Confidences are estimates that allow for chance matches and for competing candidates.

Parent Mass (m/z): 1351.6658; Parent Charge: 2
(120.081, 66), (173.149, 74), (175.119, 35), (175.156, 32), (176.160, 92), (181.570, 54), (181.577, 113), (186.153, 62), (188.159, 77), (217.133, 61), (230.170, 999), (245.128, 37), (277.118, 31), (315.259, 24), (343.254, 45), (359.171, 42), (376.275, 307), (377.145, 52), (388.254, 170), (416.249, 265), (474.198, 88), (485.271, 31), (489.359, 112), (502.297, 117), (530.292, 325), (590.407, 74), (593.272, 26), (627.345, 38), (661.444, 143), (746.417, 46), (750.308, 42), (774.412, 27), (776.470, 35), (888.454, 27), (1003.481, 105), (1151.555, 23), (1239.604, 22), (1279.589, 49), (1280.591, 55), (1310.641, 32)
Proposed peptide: (tmt)-WNPFNDFEIASC(cam)SEDATIK(tmt)
Chance of being right: 99%
Elemental formula: C115[13C]8H182N26[15N]2O38S; Mass error: +2.6 ppm; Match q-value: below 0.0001; Neutral mass: 2701.317 Da
Fragment assignments: immonium F = 120.081, int(PF-CO) = 217.133, tag ion = 230.170, int(PF) = 245.128, int(FE) = 277.118, int(NPF) = 359.171, y1 = 376.275, int(FND) = 377.145, a1 = 388.254, b1 = 416.249, int(PFND) = 474.198, y2 = 489.359, a2 = 502.297, b2 = 530.292, y3 = 590.407, b3 = 627.345, y4 = 661.444, a4 = 746.417, int(PFNDFE) = 750.308, b4 = 774.412, y5 = 776.470, b5 = 888.454, b6 = 1003.481, y9 = 1239.604, b8 = 1279.589, b8 M+1 = 1280.591, y10 = 1310.641

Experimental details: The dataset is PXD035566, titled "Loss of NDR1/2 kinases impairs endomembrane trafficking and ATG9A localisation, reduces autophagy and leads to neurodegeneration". The biological source of the sample is Mus musculus. Experimental condition: strain: C57BL/6J background; material: hippocampus; time: postnatal day 20; extract: total proteome (phospho-enrichment flow-through), high-pH reversed-phase fraction; tmt mix: 5 control and 5 Ndr1/2 double knockout hippocampi; fraction: high-pH fraction 4. The enzyme used for digestion was trypsin. Acquired on Orbitrap Eclipse with HCD.